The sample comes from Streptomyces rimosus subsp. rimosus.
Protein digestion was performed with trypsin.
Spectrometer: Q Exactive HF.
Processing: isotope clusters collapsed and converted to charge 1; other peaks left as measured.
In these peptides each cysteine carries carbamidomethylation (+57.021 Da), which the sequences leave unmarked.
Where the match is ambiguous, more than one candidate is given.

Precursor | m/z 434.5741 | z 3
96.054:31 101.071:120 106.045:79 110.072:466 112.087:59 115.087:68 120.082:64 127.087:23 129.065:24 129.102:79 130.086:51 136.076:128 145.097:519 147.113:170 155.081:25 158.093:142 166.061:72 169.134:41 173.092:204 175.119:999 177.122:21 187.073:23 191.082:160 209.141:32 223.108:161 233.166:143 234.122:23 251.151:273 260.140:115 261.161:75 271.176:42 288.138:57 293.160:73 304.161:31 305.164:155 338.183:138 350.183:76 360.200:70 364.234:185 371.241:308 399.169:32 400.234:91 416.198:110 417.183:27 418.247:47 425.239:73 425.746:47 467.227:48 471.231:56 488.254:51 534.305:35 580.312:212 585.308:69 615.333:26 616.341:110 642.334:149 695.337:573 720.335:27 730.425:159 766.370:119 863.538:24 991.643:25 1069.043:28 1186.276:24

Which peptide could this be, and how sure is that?
IHIAPQGPQNAR - 99%

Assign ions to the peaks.
175.119: y1, 110.072: Imm-H, 251.151: b2, 364.234: b3, 642.334: y6, 158.093: y1-NH3, 101.071: Imm-Q, 293.160: y5++, 360.200: y3, 585.308: y5, 112.087: Imm-R-NH3, 471.231: y4-NH3, 488.254: y4

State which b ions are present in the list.
b2 and b3.